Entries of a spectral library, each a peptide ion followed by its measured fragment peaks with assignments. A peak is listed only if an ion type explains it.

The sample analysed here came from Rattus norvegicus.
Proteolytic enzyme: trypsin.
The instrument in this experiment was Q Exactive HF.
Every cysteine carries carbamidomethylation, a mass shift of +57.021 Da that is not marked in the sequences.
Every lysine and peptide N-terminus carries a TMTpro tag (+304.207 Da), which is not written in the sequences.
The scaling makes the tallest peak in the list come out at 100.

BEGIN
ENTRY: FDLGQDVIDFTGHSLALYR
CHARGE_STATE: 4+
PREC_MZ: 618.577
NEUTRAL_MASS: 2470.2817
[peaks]
110.071,7 Imm-H
120.081,100 Imm-F
136.076,4 Imm-Y
158.092,2 y1-NH3
171.113,4 internal LG
175.119,9 y1
186.087,8 internal GQ
187.108,6 internal DV-CO
201.123,14 internal SL
215.103,3 internal DV
229.118,4 internal DL
235.108,15 internal DF-CO
244.093,4 internal QD
263.103,14 internal DF
301.114,13 internal GQD
321.156,3 y2-NH3
338.182,3 y2
414.198,3 internal DLGQ
451.266,2 y3
522.304,5 y4
635.388,6 y5
722.420,17 y6
859.479,6 y7
916.499,10 y8
999.538,3 y9-H2O
1146.607,8 y10-H2O
1261.633,6 y11-H2O
END
Confidence: 0.99

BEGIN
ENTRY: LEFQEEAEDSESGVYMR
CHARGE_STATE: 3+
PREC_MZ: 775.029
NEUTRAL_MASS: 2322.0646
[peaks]
120.081,100 Imm-F
175.119,22 y1
305.214,21 intact tag
387.151,99 internal QEE
418.298,23 b1
469.223,27 y3
547.341,100 b2
625.313,27 y5
694.409,72 b3
712.345,52 y6
822.468,76 b4
841.386,27 y7
928.418,57 y8
951.510,63 b5
1043.446,60 y9
1080.553,42 b6
1172.489,47 y10
1243.525,34 y11
END
Confidence: 0.99

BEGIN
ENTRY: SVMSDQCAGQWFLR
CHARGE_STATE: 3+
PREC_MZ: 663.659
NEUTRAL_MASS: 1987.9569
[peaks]
120.081,8 Imm-F
158.092,4 y1-NH3
159.092,10 Imm-W
175.071,4 internal SD-CO
175.119,29 y1
186.087,5 internal GQ
203.066,13 internal SD
204.080,5 internal CA-CO
232.075,4 internal CA
244.093,8 internal DQ
257.124,4 internal AGQ
271.177,5 y2-NH3
288.203,12 y2
289.097,4 internal QC
305.215,7 intact tag
313.114,6 internal SDQ-H2O
331.124,6 internal SDQ
372.167,4 internal GQW
392.247,27 b1
418.245,5 y3-NH3
435.272,19 y3
463.320,11 a2
473.305,9 b2-H2O
491.315,85 b2
594.361,8 a3
604.322,4 y4-NH3
621.351,25 y4
622.355,88 b3
681.393,4 a4
691.377,14 b4-H2O
709.388,37 b4
732.382,5 y5-NH3
749.410,13 y5
789.404,8 y6-NH3
806.431,100 y6
824.414,53 b5
860.441,5 y7-NH3
877.468,84 y7
924.478,5 a6
934.462,4 b6-H2O
952.473,25 b6
1020.481,8 y8-NH3
1037.499,56 y8
1112.504,9 b7
1148.531,15 y9-NH3
1165.557,8 y9
1367.616,5 y11
END
Confidence: 0.99